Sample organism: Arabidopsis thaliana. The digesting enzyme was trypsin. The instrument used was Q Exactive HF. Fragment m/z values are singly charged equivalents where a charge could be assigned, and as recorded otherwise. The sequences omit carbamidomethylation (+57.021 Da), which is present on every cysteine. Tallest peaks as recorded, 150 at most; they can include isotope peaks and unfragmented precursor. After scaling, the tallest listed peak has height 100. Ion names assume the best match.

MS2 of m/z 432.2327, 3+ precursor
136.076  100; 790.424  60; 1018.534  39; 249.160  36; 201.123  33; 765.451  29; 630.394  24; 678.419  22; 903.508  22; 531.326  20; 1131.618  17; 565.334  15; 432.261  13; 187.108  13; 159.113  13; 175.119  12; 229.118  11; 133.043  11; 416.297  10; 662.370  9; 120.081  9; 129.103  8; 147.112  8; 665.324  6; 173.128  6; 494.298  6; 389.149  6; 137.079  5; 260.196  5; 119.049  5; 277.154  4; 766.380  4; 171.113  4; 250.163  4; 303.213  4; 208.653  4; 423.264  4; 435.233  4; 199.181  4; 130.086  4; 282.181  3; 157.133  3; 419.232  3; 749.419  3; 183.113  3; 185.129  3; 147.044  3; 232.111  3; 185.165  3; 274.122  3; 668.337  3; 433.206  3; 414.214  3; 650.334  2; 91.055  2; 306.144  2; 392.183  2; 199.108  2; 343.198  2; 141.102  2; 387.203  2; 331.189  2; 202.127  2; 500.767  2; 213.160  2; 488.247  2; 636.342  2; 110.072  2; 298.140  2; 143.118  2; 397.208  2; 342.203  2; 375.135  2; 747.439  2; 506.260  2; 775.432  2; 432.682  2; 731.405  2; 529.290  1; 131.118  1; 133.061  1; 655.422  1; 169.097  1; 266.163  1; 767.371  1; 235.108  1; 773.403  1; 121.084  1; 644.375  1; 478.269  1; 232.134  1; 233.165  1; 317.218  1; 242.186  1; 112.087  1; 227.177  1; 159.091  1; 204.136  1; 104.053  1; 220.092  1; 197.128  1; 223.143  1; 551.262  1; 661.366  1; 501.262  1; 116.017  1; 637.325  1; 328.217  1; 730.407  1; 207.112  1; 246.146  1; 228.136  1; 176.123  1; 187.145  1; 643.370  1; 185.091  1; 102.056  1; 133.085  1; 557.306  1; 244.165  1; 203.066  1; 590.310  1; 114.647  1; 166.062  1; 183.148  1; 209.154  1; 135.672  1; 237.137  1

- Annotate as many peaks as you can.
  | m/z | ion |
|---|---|
| 175.119 | y1 |
| 303.213 | y2 |
| 416.297 | y3 |
| 208.653 | y3++ |
| 531.326 | y4 |
| 266.163 | y4++ |
| 630.394 | y5 |
| 790.424 | y6 |
| 903.508 | y7 |
| 1018.534 | y8 |
| 1131.618 | y9 |
| 277.154 | b2 |
| 392.183 | b3 |
| 773.403 | y6-NH3 |
| 387.203 | y6-NH3++ |
| 500.767 | y8-H2O++ |
| 501.262 | y8-NH3++ |
| 557.306 | y9-H2O++ |
| 249.160 | a2 |
| 201.123 | internal-LD-CO |
| 229.118 | internal-LD |
| 242.186 | internal-LK |
| 274.122 | internal-LC |
| 342.203 | internal-LDL |
| 375.135 | internal-CVD |
| 389.149 | internal-DLC |
| 112.087 | imm(R-NH3) |
| 133.043 | imm(C(cam)) |
| 136.076 | imm(Y) |
| 137.079 | imm(Y) M+1 |
| 176.123 | y1 M+1 |
| 202.127 | internal-LD-CO M+1 |
| 209.154 | y3++ M+1 |
| 250.163 | a2 M+1 |

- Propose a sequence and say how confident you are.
    YLDLCVDLKR - confident

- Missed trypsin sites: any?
  Cleavage was missed after K9, for a total of 1.

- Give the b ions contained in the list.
  b2 and b3.

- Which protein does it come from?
  Eukaryotic translation initiation factor 3 subunit A (TIF3A1, Q9LD55), residues 53 to 62; the same sequence is also encoded elsewhere (other genes: 3).